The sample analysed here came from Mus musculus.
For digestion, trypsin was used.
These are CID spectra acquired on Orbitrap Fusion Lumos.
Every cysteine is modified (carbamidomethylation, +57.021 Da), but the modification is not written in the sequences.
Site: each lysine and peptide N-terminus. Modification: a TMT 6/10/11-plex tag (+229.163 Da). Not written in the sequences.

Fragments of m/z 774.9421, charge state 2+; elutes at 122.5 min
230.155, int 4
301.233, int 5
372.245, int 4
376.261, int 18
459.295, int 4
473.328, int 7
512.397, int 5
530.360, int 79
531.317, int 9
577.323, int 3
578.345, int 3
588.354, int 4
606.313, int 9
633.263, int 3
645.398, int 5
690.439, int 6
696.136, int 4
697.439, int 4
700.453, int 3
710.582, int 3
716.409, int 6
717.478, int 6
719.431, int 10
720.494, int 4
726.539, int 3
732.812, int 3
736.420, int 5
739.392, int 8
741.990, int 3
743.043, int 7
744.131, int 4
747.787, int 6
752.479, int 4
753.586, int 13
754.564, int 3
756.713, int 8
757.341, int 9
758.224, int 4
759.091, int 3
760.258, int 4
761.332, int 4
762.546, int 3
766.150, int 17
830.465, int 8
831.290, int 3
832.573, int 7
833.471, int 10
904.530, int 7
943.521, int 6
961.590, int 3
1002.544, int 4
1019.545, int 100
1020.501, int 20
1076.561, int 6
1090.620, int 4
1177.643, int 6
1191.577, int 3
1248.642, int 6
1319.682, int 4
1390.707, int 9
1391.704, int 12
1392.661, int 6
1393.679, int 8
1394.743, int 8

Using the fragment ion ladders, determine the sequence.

The precursor ion (m/z 774.9421, charge 2+) has a neutral mass of 1547.870 Da.

The y series goes from the C-terminus, and its starting value is water plus a proton (19.018):
y1 376.261: +357.243 = K(+229.16)
y2 473.328: +97.067 = P
y3 530.360: +57.032 = G
y4 645.398: +115.038 = D
y6 830.465: +185.067 = a mass that would fit A + N, or G + Q
y8 1090.620: +260.155 = a mass that would fit F + L/I
y9 1177.643: +87.023 = S
How far from the last y ion to MH+? 371.23 = a mass that would fit A + A, after taking off the terminal +229.16

Reading the b ions from the N-terminus, with a proton (1.007) as the start:
b2 372.245: +371.238 = a mass that would fit A + A, after taking off the terminal +229.16
b ion 719.431: +347.186 = a stretch that the mass alone does not identify
b ion 833.471: +114.040 = N
b ion 1019.545: +186.074 = a mass that would fit W, or A + D, or E + G
b ion 1076.561: +57.016 = G
Last b ion to MH+ minus water: 454.31 = a mass that would fit K(+229.16) + P

The complement of y 645.398 lies 71.02 from b 833.471: A

Result: [gap 371.238]S[gap 260.155]NADGPK, incomplete where a mass is shown.

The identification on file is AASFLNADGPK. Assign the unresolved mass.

371.238 = (+229.16)-AA (calculated 371.237)
260.155 = FL (calculated 260.152)
The whole peptide comes to 1547.871 Da, against 1547.870 measured.

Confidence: 99%
Annotation: 376.26 y1, 473.33 y2, 530.36 y3, 645.40 y4, 716.41 y5, 830.47 y6, 943.52 y7, 1090.62 y8, 1177.64 y9, 1248.64 y10, 372.25 b2, 719.43 b5, 833.47 b6, 904.53 b7, 1019.55 b8, 1076.56 b9, 588.35 b4-H2O, 1002.54 b8-NH3